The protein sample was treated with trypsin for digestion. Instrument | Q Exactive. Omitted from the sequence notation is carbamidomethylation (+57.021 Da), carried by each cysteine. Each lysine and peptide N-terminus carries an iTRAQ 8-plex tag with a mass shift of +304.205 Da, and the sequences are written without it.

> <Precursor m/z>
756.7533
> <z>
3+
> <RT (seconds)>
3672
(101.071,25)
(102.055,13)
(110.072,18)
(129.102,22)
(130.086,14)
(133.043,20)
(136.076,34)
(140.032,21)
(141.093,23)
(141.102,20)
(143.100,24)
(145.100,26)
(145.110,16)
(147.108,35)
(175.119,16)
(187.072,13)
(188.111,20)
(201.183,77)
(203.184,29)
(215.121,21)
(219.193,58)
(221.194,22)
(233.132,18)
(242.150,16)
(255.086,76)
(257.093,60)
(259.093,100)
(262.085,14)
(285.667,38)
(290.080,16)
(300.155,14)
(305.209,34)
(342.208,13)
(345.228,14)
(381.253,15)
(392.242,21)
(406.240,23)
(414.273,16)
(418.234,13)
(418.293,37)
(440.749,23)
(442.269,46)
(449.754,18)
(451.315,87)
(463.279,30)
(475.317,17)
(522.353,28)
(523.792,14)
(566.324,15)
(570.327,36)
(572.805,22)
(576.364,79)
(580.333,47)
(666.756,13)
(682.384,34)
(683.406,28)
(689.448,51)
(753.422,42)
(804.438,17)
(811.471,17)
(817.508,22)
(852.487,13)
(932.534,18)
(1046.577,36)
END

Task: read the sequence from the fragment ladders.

Converting the precursor at m/z 756.7533 (3+) to neutral mass gives 2267.238 Da.

The y ions, taken from the C-terminus, build up from water plus a proton (19.018):
y1 451.315: +432.297 = K(+304.21)
y2 522.353: +71.038 = A
y3 682.384: +160.031 = C(+57.02)
y4 753.422: +71.038 = A
y5 852.487: +99.065 = V
Subtracting the last y ion from MH+: 1415.76 = unidentified residues

Starting from a proton (1.007), the b series reads from the N-terminus:
b1 392.242: +391.235 = S with the terminal +304.21
b2 463.279: +71.037 = A
b3 576.364: +113.085 = L/I
b4 689.448: +113.084 = L/I
b5 817.508: +128.060 = Q
b6 932.534: +115.026 = D
b7 1046.577: +114.043 = N

Joining the ladders at b 1046.577 and y 852.487: 370.19 = unidentified residues

These singly charged ions give only part of the sequence: SALLQDN(370.19 Da)VACAK. Each L may be isoleucine.

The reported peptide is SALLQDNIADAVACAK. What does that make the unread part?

- IADA: calculated 370.185, observed 370.19
The peptide's calculated mass is 2267.240 Da.

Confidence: 0.99
What each peak is: y1+ 451.315; y2+ 522.353; y3+ 682.384; y4+ 753.422; y5+ 852.487; b1+ 392.242; b2+ 463.279; b3+ 576.364; b4+ 689.448; b5+ 817.508; b6+ 932.534; b7+ 1046.577; y5-NH3++ 418.234; internal AVA 242.150; internal IAD 300.155; Imm-Q 101.071; Imm-C(cam) 133.043; whole tag 305.209